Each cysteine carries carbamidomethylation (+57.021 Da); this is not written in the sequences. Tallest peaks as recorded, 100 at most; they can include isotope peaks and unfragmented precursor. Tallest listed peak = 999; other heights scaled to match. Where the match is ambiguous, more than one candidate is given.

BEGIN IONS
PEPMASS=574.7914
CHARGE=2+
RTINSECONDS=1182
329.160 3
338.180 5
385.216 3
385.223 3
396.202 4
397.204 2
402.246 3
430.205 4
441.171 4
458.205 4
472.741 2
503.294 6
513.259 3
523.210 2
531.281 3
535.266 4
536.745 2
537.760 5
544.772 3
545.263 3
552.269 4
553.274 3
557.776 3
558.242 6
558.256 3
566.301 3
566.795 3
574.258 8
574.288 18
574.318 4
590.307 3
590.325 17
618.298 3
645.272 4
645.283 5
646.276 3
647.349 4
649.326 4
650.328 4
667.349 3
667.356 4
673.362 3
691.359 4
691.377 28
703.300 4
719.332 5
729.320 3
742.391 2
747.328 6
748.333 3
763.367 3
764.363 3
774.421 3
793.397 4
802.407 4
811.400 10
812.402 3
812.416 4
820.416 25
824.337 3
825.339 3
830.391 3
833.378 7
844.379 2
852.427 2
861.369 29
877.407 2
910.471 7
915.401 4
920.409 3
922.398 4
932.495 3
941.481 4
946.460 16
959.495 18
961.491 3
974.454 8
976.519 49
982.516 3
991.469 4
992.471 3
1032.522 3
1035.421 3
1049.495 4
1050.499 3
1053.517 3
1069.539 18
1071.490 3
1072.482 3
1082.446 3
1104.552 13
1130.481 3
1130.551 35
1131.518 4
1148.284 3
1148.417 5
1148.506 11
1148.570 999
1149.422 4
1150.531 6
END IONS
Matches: {"GDRETSTNIR": "90%"}
Mods: none; Chemical formula: C44H77N17O19; Theoretical neutral mass: 1147.5582 Da; Mass error: +8.8 ppm; Bond coverage: 8 of 9; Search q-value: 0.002; Termini: one end was not made by the enzyme; Order not shown by the fragments: G1-D2
Peak identities:
b3 329.160
y3-17 385.223
y3 402.246
a4 430.205
b4-17 441.171
b4 458.205
y4 503.294
y9-17^2 537.760
y5 590.325
y6-18 673.362
y6 691.377
a7 719.332
b7-18 729.320
b7 747.328
b7 13C 748.333
y7-18 802.407
y7 820.416
a8 833.378
b8 861.369
a9 946.460
y8-17 959.495
b9 974.454
y8 976.519
prec 1148.570

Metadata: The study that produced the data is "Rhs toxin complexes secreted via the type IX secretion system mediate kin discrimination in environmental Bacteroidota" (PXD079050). Taxonomy: Chryseobacterium nematophagum. The sample: material: culture supernatant (secreted proteins); time: overnight culture; extract: TCA precipitation. The peptides result from digestion with trypsin. MS used: timsTOF HT.